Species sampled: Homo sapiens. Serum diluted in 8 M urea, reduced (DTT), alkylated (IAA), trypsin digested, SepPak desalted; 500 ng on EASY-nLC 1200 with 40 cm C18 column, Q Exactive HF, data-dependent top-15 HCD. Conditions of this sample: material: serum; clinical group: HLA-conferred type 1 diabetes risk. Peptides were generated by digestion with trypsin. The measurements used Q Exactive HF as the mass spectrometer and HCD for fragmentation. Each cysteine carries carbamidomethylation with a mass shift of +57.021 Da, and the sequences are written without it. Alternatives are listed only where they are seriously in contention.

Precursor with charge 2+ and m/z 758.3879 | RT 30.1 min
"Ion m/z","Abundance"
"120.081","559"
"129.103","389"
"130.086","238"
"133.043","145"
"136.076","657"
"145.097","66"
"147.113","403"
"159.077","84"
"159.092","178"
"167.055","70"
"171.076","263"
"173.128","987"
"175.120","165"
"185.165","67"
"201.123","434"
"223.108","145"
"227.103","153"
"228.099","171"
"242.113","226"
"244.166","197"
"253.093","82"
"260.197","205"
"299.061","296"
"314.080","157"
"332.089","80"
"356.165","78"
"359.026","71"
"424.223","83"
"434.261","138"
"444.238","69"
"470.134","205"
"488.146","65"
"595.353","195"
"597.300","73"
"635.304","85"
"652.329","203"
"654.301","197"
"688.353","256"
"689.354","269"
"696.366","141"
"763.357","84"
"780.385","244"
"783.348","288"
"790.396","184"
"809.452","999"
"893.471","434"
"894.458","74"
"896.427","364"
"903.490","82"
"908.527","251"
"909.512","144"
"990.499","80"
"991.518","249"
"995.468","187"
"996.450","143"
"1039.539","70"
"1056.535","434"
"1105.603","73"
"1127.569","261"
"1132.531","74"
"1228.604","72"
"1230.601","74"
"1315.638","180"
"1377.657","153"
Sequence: SISTAYLQW[Dioxidation]SSLK
P(correct): 90%
Lower-ranked matches: none in contention
Monoisotopic mass: 1514.7617 Da | Mass error: -0.3 ppm | Share of listed intensity explained: 39% | Backbone bonds with an ion: 9 of 12 | Neutral mass: 1514.761 Da | Order not shown by the fragments: S1-I2, S3-T4
Fragment matches:
mz,ion
147.113,y1
260.197,y2
434.261,y4
652.329,y5
780.385,y6
893.471,y7
1056.535,y8
1127.569,y9
201.123,b2
129.103,y1-H2O
130.086,y1-NH3
635.304,y5-NH3
763.357,y6-NH3
173.128,a2
136.076,imm Y
159.092,imm W